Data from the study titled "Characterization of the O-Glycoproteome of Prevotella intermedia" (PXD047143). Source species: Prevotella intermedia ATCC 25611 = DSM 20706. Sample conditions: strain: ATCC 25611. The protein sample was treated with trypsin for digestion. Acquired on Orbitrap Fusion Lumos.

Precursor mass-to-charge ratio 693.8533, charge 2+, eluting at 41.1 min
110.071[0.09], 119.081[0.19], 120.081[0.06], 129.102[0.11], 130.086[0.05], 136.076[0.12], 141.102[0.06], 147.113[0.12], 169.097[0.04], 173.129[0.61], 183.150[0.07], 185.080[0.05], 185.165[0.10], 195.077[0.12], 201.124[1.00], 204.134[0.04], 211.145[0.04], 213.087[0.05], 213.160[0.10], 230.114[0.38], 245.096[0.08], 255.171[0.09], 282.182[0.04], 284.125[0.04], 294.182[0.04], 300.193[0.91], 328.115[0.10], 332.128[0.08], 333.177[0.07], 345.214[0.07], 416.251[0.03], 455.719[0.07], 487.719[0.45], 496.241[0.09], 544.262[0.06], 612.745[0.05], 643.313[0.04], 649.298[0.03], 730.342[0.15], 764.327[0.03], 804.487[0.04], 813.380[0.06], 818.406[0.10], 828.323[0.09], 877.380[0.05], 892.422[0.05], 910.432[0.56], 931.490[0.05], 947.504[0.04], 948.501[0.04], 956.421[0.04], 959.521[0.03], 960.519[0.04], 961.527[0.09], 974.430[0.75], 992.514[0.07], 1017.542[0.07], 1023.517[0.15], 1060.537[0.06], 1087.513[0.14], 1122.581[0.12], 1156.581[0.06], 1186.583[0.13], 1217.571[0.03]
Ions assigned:
mz,ion
147.113,y1
333.177,y3
496.241,y4
643.313,y5
730.342,y6
877.380,y7
974.430,y8
487.719,y8^2
1087.513,y9
544.262,y9^2
1186.583,y10
201.124,b2
300.193,b3
129.102,y1-H2O
130.086,y1-NH3
813.380,y7-CH4SO
910.432,y8-CH4SO
956.421,y8-H2O
455.719,y8-CH4SO^2
1023.517,y9-CH4SO
1122.581,y10-CH4SO
282.182,b3-H2O
173.129,a2
183.150,internal LP-CO
185.165,internal IV-CO
211.145,internal LP
213.160,internal IV
245.096,internal PM(ox)
332.128,internal PM(ox)S
120.081,Imm-F
136.076,Imm-Y
Plausible peptides:
#1 SIVLPM(ox)SFYADK, 99%
Theoretical neutral mass: 1385.6901 Da
Mass error: +1.4 ppm
Backbone bonds with an ion: 9 of 11
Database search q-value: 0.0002
Order taken from the database: S1-I2, A10-D11